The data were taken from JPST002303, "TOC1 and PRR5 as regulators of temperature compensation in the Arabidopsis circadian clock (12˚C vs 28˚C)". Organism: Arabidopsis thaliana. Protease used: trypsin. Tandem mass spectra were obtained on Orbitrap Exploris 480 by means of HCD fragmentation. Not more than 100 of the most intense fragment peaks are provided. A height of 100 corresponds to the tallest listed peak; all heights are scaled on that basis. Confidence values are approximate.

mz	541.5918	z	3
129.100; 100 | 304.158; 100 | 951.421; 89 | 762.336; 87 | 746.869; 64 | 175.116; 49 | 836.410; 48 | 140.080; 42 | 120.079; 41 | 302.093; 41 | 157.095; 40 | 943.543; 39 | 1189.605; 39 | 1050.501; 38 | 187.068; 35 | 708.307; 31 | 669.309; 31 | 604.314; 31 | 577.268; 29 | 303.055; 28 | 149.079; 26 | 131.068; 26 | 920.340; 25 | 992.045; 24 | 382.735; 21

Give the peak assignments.
a2	129.100
y2	304.158
y7	951.421
y13++	762.336
y1	175.116
y6	836.410
int. GED	302.093
b2	157.095
y8	1050.501
int. GE	187.068
y5	708.307
y11++	669.309
y4	577.268

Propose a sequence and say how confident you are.
VGEDATVDKMC[Carbamidomethyl]LER (prob. 90%)

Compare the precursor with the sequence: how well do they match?
The error is +5.9 ppm, given a calculated m/z of 541.5886.

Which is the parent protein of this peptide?
Protein PLASTID TRANSCRIPTIONALLY ACTIVE 10 (PTAC10, F4JF21), residues 205 to 218 (not unique: other genes encoding it, 1).

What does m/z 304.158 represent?
m/z 304.158 represents y2, namely the last 2 residues (ER), charge 1+.

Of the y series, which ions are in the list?
y1, y2, y4, y5, y6, y7, y8, y11 and y13.